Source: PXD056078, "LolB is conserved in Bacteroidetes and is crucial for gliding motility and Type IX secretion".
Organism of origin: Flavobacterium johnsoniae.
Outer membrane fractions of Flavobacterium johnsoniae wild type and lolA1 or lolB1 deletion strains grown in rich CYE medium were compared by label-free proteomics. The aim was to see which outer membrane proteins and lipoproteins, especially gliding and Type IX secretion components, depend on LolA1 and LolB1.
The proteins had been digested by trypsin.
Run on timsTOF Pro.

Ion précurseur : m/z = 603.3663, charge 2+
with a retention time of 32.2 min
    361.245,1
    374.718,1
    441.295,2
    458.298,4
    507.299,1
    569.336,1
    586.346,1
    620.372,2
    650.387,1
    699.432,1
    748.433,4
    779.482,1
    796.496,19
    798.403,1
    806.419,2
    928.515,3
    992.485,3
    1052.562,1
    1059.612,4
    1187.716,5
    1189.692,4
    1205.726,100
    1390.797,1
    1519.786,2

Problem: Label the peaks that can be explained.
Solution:
361.245,y3 +TLK
458.298,y4 +P
586.346,y5 +Q
699.432,y6 +L
796.496,y7 +P
507.299,b5
620.372,b6 +L
748.433,b7 +Q
374.718,b7²⁺
1059.612,b10 +PTL
569.336,y5-NH3
928.515,b9-H2O
1205.726,p
650.387,internal PLQPTL

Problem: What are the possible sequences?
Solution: (pyro)-QGIKPLQPTLK (99%)

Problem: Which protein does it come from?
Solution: Endothelin-converting enzyme/putative endopeptidase (SAMN05444388_108136, A0A1M5RHI3), residues 133 to 143.

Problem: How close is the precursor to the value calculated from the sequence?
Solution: The mass error is +0.1 ppm, as the calculated m/z is 603.3663.